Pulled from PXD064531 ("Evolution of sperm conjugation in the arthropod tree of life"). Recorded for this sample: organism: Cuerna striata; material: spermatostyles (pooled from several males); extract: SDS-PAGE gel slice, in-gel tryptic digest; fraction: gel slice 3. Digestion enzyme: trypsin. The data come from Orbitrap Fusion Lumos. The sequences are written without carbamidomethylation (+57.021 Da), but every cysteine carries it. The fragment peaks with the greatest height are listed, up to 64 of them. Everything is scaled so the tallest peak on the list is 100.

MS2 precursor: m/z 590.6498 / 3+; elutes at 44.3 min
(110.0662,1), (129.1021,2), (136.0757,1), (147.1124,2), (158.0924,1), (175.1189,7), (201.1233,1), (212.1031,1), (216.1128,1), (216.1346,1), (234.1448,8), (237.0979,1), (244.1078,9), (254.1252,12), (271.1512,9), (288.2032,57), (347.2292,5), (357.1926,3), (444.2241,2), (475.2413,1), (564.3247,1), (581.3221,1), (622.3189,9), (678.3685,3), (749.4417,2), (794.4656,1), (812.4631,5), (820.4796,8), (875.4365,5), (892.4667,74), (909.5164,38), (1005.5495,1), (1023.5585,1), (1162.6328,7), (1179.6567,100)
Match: YEHKEEPPLIHIHK
Reliability: toss-up
Assigned peaks:
147.1124  y1
129.1021  y1-H2O
136.0757  Imm-Y
Looks chimeric with: NRPPVNVDIR (2+, m/z 590.33): y1 175.1189, b2 271.1512, y2 288.2032, b5 564.3247, b6 678.3685, y7 812.4631, b8 892.4667, y8 909.5164, b9 1005.5495